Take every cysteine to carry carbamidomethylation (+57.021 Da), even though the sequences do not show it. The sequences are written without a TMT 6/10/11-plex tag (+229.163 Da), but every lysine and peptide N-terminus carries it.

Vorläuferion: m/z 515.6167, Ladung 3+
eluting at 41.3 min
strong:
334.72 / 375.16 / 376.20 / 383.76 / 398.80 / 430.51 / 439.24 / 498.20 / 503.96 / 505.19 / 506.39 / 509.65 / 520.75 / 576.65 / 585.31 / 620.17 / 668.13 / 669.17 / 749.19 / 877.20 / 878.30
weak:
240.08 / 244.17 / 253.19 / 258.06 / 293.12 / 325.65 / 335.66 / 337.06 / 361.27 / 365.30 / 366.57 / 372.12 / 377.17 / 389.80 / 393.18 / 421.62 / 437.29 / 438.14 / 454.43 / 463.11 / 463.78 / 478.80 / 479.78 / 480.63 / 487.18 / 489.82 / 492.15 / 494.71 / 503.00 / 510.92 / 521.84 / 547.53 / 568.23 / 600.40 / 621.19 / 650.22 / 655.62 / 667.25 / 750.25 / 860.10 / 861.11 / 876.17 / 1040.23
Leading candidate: YINEQYEK - high
Chemical formula: C65[13C]8H111N13[15N]2O21 | Theoretical neutral mass: 1543.8288 Da | Mass error: -0.3 ppm | Matched intensity: 80% | Bonds covered: 6 of 7 | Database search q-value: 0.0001 | Order taken from the database: I2-N3
Fragment annotation: 334.72: y3++, 375.16: b4++, 376.20: y1, 377.17: y1 isotope, 393.18: b1, 398.80: y4++, 430.51: b5-H2O++ or b5-NH3++, 439.24: b5++, 463.11: y5++, 487.18: y2-H2O, 505.19: y2, 506.39: y2 isotope, 509.65: prec-H2O+++, 520.75: b6++ or y6++, 576.65: y7++, 585.31: b7++, 620.17: b3, 621.19: b3 isotope, 650.22: y3-H2O, 668.13: y3, 669.17: y3 isotope, 749.19: b4, 750.25: b4 isotope, 877.20: b5, 878.30: b5 isotope

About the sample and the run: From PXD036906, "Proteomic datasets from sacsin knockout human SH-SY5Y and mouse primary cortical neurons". The sample material stems from Mus musculus. Proteolytic enzyme: trypsin. Fragmentation = CID. Fragments were measured at unit resolution, so match them within 0.5 m/z.